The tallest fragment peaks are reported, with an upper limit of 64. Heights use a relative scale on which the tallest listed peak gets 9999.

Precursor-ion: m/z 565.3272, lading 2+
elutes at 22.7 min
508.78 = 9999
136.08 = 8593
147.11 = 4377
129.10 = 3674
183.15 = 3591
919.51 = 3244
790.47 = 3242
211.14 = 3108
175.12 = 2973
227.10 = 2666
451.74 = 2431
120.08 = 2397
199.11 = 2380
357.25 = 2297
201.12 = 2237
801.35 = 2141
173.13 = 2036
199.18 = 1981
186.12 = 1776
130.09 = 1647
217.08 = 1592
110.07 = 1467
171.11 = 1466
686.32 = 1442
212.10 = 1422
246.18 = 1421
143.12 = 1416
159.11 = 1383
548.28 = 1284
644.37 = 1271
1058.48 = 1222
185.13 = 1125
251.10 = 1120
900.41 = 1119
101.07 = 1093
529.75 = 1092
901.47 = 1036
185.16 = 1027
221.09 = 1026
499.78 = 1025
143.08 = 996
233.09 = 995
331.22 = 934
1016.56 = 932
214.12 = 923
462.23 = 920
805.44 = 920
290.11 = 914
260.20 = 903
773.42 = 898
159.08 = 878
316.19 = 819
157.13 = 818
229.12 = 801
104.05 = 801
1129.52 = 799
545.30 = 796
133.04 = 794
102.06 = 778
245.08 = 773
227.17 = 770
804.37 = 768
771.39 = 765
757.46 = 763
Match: LPEGSTSVLVK (99%)
PTMs: none
Molecular formula: C50H88N12O17
Calculated monoisotopic mass: 1128.6390 Da
Error: +0.7 ppm
Bonds covered: 6 of 10
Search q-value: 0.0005
Neutral mass: 1128.640 Da
Order not fixed by the main ion series: G4-V8
Peak assignments:
102.06: immonium E
129.10: y1-18
130.09: y1-17
147.11: y1
183.15: a2
211.14: b2
246.18: y2
499.78: y10-18^2+
508.78: y10^2+
771.39: b8
790.47: y8
919.51: y9
1016.56: y10
Likely co-fragmented peptide: GSYGVVASAVDSHTGER/3 at m/z 564.60, with y1 175.12, y4 462.23, y6 686.32, y7 801.35, y8 900.41, y10 1058.48, y11 1129.52

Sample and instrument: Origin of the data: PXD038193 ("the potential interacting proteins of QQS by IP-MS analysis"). Taxon: Arabidopsis thaliana. The peptides result from digestion with trypsin. MS2 spectra: HCD, acquired on LTQ.